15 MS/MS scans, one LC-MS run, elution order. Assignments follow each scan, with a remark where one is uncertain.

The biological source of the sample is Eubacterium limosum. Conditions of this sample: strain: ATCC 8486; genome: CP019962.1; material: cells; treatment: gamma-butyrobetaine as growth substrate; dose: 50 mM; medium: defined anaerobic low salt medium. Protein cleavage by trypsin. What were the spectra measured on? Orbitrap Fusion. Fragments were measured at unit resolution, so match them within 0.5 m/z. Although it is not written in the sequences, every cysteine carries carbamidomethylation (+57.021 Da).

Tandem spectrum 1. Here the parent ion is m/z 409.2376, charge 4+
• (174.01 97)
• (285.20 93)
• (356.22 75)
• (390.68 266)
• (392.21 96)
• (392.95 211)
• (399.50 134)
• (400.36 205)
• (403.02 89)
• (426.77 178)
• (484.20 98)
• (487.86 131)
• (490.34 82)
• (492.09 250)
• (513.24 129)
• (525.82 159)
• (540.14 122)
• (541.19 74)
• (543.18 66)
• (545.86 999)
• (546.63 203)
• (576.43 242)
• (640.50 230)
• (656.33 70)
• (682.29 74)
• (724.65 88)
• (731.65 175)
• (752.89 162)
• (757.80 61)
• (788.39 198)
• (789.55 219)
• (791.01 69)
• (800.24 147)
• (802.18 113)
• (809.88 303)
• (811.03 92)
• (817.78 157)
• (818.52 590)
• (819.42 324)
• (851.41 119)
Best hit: not identified

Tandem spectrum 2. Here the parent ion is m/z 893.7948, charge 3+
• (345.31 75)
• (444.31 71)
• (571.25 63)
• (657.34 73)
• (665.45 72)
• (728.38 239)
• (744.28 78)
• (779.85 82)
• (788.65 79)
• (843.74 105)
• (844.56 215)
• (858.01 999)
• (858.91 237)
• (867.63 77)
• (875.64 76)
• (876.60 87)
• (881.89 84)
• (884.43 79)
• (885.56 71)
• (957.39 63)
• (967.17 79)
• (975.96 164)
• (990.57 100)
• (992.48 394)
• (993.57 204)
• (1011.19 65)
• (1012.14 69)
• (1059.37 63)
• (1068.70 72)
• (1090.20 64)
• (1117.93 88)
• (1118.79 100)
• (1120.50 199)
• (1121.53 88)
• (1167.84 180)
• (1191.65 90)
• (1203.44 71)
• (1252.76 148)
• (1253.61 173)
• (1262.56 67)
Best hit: none found

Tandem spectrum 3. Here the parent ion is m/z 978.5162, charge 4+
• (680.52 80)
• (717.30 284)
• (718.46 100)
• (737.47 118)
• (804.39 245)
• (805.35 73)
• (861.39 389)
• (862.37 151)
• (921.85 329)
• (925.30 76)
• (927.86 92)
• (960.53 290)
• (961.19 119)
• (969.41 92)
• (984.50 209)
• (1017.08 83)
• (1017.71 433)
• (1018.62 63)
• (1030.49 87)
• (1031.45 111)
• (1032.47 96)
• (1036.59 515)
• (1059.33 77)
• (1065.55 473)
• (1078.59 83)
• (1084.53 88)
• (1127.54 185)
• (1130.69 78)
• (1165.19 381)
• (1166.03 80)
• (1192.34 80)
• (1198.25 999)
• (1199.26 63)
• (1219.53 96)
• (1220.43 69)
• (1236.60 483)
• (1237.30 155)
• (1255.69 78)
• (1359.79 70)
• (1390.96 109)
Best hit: unassigned

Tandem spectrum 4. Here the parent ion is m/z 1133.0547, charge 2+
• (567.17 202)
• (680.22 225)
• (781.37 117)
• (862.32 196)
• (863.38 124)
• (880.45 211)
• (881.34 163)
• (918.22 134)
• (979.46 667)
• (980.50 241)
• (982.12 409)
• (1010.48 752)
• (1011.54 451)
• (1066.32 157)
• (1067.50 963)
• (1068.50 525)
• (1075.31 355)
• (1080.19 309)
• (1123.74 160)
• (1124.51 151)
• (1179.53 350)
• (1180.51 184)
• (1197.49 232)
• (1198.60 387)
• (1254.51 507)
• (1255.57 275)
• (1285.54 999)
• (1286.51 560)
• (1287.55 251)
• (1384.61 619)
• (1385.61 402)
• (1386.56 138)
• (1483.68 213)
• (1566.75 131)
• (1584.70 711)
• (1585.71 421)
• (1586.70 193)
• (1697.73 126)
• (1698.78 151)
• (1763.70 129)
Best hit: ATFEARGYTAWDPTSFAFVK
Estimated confidence: 60%
Also possible: anything else (40%)
Identified fragments: y6-H2O = 680.22; y7-H2O = 781.37; b9-H2O = 979.46; b18^2 = 1010.48; y10 = 1197.49; b11 = 1254.51; b11 13C = 1255.57

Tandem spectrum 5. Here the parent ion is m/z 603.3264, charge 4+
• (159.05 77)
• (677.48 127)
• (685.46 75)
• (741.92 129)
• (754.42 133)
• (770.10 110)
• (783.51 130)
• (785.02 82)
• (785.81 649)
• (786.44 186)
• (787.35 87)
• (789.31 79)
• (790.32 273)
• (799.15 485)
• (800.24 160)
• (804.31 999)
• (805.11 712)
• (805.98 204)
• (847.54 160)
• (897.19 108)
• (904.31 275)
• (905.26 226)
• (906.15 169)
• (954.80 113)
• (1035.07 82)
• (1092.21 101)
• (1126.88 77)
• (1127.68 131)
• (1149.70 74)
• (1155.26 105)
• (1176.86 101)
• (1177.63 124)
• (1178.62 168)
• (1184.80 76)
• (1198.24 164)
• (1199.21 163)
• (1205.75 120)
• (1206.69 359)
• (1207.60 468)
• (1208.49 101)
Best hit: no reliable match

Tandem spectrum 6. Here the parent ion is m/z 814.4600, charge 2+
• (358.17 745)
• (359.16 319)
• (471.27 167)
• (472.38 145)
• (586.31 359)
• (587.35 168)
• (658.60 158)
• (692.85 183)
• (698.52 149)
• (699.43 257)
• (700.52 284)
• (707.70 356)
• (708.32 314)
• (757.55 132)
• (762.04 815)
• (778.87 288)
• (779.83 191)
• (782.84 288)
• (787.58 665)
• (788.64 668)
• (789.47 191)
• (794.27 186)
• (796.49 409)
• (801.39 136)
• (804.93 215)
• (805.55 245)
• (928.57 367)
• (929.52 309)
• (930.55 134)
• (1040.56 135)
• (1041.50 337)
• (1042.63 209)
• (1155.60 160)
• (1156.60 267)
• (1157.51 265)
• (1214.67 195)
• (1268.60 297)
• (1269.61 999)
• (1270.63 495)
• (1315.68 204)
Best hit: no peptide assigned

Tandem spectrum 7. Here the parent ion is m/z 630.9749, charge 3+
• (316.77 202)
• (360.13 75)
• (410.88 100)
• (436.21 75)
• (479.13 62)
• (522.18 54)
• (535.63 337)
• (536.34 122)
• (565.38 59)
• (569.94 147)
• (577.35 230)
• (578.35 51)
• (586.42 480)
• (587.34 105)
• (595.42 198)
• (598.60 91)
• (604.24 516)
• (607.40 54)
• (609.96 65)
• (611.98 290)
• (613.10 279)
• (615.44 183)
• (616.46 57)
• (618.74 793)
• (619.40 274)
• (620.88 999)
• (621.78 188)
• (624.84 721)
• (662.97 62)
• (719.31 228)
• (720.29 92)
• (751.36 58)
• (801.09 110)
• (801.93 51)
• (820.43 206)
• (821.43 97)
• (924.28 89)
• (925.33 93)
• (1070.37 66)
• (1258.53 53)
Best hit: none found

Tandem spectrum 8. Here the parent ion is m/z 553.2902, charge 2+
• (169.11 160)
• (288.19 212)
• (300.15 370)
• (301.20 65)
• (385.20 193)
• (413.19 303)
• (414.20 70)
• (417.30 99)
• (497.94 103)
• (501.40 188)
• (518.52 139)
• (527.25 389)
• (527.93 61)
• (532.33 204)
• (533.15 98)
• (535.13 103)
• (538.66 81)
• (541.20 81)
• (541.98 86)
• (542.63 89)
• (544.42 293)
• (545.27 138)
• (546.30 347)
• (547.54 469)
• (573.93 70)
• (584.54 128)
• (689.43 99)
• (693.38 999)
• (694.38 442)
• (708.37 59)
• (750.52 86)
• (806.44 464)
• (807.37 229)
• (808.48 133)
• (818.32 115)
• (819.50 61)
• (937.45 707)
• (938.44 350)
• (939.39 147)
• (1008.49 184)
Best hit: no reliable match

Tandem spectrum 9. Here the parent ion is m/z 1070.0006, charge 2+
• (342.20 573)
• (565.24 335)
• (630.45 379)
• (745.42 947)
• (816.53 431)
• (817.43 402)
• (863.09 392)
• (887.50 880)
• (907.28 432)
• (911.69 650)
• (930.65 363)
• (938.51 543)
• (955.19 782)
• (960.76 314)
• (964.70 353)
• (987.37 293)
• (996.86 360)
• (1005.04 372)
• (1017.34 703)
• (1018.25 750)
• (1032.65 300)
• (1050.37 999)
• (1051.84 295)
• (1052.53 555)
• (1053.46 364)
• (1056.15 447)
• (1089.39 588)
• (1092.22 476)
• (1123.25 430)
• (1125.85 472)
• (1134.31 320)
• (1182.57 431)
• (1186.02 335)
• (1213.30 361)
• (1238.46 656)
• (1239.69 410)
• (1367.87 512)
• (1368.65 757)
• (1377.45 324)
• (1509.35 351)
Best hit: unknown

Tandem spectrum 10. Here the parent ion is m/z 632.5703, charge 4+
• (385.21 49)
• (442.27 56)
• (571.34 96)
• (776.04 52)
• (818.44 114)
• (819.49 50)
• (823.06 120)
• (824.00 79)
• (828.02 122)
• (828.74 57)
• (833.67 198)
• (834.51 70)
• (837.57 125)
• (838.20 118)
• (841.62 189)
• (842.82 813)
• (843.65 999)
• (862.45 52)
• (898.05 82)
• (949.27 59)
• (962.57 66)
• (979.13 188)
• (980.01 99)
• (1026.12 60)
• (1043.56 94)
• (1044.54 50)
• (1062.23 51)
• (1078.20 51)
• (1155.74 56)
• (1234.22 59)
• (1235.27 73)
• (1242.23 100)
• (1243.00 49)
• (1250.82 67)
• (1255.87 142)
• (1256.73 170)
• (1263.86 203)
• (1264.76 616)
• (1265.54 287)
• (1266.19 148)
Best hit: no peptide assigned

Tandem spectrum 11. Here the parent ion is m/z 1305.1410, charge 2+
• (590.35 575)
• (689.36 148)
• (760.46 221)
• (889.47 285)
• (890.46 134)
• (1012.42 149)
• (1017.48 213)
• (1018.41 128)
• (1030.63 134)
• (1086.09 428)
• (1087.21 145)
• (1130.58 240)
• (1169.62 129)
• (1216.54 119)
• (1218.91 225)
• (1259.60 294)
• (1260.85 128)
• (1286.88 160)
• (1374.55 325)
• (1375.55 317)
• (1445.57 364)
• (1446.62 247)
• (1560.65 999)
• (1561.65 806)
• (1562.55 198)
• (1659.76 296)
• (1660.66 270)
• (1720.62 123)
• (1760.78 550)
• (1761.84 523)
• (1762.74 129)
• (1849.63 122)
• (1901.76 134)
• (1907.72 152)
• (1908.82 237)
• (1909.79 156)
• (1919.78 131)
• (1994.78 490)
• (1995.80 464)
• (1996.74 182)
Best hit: no confident match

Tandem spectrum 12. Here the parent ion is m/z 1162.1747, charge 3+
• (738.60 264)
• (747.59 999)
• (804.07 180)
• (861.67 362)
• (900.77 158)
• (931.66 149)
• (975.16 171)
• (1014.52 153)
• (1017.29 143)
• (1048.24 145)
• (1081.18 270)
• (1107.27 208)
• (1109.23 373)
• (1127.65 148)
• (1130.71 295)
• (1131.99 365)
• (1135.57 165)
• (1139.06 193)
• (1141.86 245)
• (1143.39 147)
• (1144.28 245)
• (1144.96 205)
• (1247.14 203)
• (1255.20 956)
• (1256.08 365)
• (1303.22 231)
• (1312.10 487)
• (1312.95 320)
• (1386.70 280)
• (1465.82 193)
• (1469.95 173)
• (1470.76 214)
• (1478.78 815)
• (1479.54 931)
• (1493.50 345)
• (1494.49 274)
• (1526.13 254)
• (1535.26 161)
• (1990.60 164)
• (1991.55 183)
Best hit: not identified

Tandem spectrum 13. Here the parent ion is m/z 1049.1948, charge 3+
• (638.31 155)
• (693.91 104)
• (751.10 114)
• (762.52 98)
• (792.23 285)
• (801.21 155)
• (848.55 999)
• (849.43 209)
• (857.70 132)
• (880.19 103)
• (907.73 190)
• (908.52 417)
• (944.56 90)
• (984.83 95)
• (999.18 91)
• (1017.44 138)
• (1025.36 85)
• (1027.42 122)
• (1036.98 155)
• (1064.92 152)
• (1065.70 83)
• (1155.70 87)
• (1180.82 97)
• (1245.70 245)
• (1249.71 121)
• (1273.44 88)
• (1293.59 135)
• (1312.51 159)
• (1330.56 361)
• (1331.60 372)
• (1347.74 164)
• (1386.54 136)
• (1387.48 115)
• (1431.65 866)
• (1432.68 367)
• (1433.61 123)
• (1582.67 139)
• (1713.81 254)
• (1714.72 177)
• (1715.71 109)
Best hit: no reliable match

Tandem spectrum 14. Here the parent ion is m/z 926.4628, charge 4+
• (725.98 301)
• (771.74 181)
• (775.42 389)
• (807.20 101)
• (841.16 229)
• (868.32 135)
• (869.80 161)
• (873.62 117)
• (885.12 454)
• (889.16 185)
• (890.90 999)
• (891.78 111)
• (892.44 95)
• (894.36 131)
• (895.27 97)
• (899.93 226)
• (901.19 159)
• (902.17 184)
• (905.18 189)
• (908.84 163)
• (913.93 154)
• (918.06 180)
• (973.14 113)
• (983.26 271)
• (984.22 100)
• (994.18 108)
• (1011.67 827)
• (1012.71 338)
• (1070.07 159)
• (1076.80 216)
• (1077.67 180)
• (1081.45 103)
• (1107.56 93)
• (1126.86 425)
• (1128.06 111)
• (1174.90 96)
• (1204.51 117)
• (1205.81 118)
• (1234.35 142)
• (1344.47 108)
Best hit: no reliable match

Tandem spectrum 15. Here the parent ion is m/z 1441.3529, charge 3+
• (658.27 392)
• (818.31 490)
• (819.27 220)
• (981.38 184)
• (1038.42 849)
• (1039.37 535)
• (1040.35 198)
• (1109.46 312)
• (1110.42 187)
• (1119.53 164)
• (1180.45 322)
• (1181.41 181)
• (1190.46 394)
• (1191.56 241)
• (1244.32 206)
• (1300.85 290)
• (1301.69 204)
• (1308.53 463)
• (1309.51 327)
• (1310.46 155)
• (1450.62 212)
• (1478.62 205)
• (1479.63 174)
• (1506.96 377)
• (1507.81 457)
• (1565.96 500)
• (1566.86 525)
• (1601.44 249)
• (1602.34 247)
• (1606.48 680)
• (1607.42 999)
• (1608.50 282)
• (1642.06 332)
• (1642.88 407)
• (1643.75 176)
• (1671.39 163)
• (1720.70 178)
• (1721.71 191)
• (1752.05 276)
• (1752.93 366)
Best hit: unknown